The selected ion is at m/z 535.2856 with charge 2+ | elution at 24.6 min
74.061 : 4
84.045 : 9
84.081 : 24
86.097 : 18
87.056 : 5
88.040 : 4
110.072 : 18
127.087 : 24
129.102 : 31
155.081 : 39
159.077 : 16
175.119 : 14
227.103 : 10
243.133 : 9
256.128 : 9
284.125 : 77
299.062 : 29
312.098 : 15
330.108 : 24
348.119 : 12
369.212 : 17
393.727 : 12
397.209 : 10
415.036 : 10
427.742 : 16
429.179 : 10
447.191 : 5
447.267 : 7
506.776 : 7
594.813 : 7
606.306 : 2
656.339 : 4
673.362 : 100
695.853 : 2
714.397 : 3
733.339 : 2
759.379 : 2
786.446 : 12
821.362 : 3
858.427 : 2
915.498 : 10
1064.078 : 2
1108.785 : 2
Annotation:
* 175.12 = y1
* 447.27 = y4
* 673.36 = y6
* 786.45 = y7
* 393.73 = y7^2
* 915.50 = y8
* 506.78 = y9^2
* 155.08 = b2
* 284.13 = b3
* 397.21 = b4
* 656.34 = y6-17
* 127.09 = a2
* 256.13 = a3
* 369.21 = a4
* 227.10 = internal-PE
* 243.13 = internal-EL
* 84.05 = immonium E-18
* 84.08 = immonium K-17
* 86.10 = immonium L/I
Best match: GPELPEKGSR
Match confidence: very high
Chemical formula: C45H76N14O16 | Bond coverage: 6 of 9 | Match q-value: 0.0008 | Protein: Zinc finger CCCH domain-containing protein 13 (Zc3h13, E9Q784) | Protein's organism: Mus musculus | Precursor neutral mass: 1068.557 Da

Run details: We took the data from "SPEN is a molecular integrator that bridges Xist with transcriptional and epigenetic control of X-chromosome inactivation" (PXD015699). organism=Mus musculus. Proteolysis: trypsin. Note that the data were acquired on Q Exactive HF-X with HCD fragmentation.